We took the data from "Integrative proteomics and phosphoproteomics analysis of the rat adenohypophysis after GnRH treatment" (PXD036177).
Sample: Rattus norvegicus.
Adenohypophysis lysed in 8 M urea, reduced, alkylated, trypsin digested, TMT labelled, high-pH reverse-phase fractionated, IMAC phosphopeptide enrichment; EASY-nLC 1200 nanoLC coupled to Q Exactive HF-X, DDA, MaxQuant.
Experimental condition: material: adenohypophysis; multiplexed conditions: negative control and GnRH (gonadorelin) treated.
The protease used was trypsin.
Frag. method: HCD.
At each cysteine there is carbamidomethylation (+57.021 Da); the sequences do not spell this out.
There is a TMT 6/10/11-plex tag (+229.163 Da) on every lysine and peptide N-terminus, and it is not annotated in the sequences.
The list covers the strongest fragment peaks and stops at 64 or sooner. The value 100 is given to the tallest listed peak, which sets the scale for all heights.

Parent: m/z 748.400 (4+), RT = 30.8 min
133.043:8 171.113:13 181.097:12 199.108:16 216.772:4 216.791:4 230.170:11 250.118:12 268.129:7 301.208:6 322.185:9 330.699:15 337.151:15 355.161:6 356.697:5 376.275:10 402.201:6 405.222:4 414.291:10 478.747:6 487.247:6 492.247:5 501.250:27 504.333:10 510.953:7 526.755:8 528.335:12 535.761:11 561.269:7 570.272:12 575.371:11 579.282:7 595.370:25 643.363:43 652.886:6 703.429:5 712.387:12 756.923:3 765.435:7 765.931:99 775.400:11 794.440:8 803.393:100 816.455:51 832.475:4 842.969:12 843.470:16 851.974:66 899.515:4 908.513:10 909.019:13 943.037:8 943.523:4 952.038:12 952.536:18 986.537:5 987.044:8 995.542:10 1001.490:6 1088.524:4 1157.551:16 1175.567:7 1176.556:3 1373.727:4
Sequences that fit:
1) AINDCPTSSLATPEDKEQAQK (confident, 99%)
Calculated monoisotopic mass: 2989.5635 Da
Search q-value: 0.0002
Measured neutral mass: 2989.571 Da
Annotation:
y(1)	376.275
y(2)	504.333
y(3)	575.371
y(4)	703.429
y(5)	832.475
y(6)++	595.370
y(7)++	652.886
y(9)++	765.931
y(9)+++	510.953
y(10)++	816.455
y(11)++	851.974
y(12)++	908.513
y(13)++	952.038
y(14)++	995.542
b(1)	301.208
b(2)	414.291
b(3)	528.335
b(4)	643.363
b(5)	803.393
b(7)	1001.490
b(8)	1088.524
b(9)	1175.567
y(9)-H2O++	756.923
y(11)-H2O++	842.969
y(11)-NH3++	843.470
y(12)-H2O++	899.515
y(13)-H2O++	943.037
y(13)-NH3++	943.523
y(14)-H2O++	986.537
y(14)-NH3++	987.044
b(9)-H2O	1157.551
a(5)	775.400
int(PT-CO)	171.113
int(PT-H2O)	181.097
int(PT)	199.108
immonium C(cam)	133.043
cleaved tag	230.170
y(12)++ isotope	909.019
y(13)++ isotope	952.536